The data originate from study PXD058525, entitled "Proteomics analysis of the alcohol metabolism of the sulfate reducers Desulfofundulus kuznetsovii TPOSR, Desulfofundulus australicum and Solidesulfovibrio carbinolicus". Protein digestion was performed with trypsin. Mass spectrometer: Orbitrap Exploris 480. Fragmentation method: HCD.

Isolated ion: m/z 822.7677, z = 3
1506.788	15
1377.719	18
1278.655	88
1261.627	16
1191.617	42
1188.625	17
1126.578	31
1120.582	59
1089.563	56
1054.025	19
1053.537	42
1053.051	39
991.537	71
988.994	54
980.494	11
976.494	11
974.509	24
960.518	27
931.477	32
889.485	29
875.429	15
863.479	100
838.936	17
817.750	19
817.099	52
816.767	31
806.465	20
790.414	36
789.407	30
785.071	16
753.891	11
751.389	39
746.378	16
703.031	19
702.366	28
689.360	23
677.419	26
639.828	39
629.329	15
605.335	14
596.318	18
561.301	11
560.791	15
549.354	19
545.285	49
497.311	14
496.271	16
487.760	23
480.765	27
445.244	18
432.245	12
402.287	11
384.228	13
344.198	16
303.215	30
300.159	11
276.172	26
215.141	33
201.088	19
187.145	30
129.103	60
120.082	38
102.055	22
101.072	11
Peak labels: {"imm. Q": 101.072, "imm. E": 102.055, "imm. F": 120.082, "y1-H2O": 129.103, "a2": 187.145, "internal AE": 201.088, "b2": 215.141, "internal FK": 276.172, "internal VAE": 300.159, "y2": 303.215, "b3-H2O": 344.198, "y3": 402.287, "y7²⁺": 432.245, "b8²⁺": 445.244, "b9²⁺": 480.765, "y8-NH3²⁺": 487.760, "y8²⁺": 496.271, "b10²⁺": 545.285, "y4": 549.354, "y9²⁺": 560.791, "y10²⁺": 596.318, "b5": 605.335, "b12-H2O²⁺": 629.329, "y11²⁺": 639.828, "y5": 677.419, "y12²⁺": 689.360, "y19³⁺": 702.366, "y20³⁺": 751.389, "y13²⁺": 753.891, "y21³⁺": 785.071, "y14²⁺": 789.407, "b7": 790.414, "y6": 806.465, "precursor-H2O³⁺": 816.767, "precursor-NH3³⁺": 817.099, "y15²⁺": 838.936, "y7": 863.479, "b8": 889.485, "y17²⁺": 931.477, "b9": 960.518, "y8-NH3": 974.509, "y18-NH3²⁺": 980.494, "y18²⁺": 988.994, "y8": 991.537, "y19²⁺": 1053.051, "b10": 1089.563, "y9": 1120.582, "y20²⁺": 1126.578, "b11": 1188.625, "y10": 1191.617, "y11-NH3": 1261.627, "y11": 1278.655, "y12": 1377.719, "y13": 1506.788}
Sequences that fit:
- LTFKDGQVAEVSAEQGEQFVRK | 99%
Modified residues: none
Calculated mass: 2465.2551 Da
Bonds covered: 19 of 21
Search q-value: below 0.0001
Protein: Aminopeptidase (C3Y92_09925, A0A4P6HLP9)